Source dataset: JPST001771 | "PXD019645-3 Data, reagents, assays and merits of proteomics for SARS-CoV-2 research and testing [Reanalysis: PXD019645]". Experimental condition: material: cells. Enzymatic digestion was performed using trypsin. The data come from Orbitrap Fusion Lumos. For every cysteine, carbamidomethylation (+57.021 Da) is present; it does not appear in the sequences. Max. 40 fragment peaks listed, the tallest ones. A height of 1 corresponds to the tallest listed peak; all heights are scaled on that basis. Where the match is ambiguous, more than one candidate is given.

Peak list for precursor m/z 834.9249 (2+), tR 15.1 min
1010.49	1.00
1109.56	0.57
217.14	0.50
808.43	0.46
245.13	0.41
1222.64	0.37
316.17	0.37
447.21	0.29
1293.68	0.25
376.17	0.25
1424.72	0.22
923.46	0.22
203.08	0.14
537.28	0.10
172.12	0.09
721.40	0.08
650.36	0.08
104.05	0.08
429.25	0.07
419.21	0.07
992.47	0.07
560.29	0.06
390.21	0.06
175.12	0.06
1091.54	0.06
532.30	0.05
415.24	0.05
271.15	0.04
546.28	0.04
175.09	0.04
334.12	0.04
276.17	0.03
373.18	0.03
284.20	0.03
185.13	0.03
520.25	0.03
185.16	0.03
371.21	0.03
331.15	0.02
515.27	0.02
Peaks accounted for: y1 +R = 175.12, y2 +T = 276.17, y3 +N = 390.21, y4 +F = 537.28, y5 +L = 650.36, y6 +A = 721.40, y7 +S = 808.43, y8 +D = 923.46, y9 +S = 1010.49, y10 +V = 1109.56, y11 +L = 1222.64, y12 +A = 1293.68, y13 +M = 1424.72, b2 +MI = 245.13, b3 +M = 376.17, b4 +A = 447.21, b5 +L = 560.29, y3-NH3 = 373.18, y4-NH3 = 520.25, y9-H2O = 992.47, y10-H2O = 1091.54, a2 = 217.14, a4 = 419.21, a5 = 532.30, internal-MA-CO = 175.09, internal-AL = 185.13, internal-MA = 203.08, internal-ALV = 284.20, internal-IMA = 316.17, internal-MALV = 415.24, internal-IMAL = 429.25, M immonium = 104.05
Best hit: MIMALVSDSALFNTR 0.80; or MLMALVSDSALFNTR 0.20
Precursor neutral mass: 1667.835 Da